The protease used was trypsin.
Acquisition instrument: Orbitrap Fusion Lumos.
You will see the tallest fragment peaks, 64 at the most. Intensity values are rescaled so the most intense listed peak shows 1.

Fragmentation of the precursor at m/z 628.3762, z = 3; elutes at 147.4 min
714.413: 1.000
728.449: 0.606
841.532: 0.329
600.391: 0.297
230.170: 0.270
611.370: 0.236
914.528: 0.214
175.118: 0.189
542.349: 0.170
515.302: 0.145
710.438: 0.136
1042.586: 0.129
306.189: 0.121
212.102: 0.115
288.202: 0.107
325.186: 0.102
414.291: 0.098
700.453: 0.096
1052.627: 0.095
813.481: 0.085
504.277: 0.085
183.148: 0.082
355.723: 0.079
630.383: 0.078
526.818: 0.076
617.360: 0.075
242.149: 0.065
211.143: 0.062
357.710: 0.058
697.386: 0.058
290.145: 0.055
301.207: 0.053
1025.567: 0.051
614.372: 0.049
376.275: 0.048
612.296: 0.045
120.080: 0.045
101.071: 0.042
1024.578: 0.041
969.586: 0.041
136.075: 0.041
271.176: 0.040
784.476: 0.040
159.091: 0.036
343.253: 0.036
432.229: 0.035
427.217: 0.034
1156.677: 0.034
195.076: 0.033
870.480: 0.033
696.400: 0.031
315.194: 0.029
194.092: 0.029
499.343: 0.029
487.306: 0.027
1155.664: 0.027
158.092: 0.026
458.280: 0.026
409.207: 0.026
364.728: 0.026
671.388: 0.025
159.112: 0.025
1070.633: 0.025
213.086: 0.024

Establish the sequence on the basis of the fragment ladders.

Precursor neutral mass is 1882.107 Da (m/z 628.3762, charge state 3+).

y-ion series, C-terminus onward, starting at 19.018 (water plus a proton):
y1 175.118: +156.100 = R
y2 288.202: +113.084 = L/I
y4 504.277: +216.075 = possibly D + T, or E + S
y5 617.360: +113.083 = L/I
y6 714.413: +97.053 = P
y7 813.481: +99.068 = V
y8 914.528: +101.047 = T
y9 1042.586: +128.058 = Q
y10 1155.664: +113.078 = L/I
From the end of the y ladder to the whole peptide (MH+): 727.45 = an open gap

b series, read from the N-terminus, starting from a proton (1.007):
b1 301.207: +300.200 = A with the terminal +229.16
b2 414.291: +113.084 = L/I
b3 542.349: +128.058 = Q
b5 728.449: +186.100 = possibly S + V
b6 841.532: +113.083 = L/I
b7 969.586: +128.054 = Q
b8 1070.633: +101.047 = T

That gives [TMT6plex]-ALQ{186.100}LQTVPL{216.075}LR; these steps do not settle the rest. Each L may be isoleucine.

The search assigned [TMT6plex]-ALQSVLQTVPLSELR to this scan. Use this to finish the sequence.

186.100 = SV (calculated 186.100)
216.075 = SE (calculated 216.075)
Total: 1882.109 Da calculated, 1882.107 Da from the precursor.

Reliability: 99%
Peak annotations:
imm. Q	101.071
y1-NH3	158.092
y1	175.118
PL-CO internal	183.148
PL internal	211.143
tag ion	230.170
LQ internal	242.149
y2-NH3	271.176
y2	288.202
b1	301.207
y6++	357.710
b2	414.291
PLSE internal	427.217
y4	504.277
b3	542.349
b4-H2O	611.370
y5	617.360
y12++	671.388
y6-H2O	696.400
y6-NH3	697.386
a5	700.453
b5-H2O	710.438
y6	714.413
b5	728.449
y7	813.481
b6	841.532
y8	914.528
b7	969.586
y9-H2O	1024.578
y9-NH3	1025.567
y9	1042.586
b8-H2O	1052.627
b8	1070.633
y10	1155.664
y10 iso1	1156.677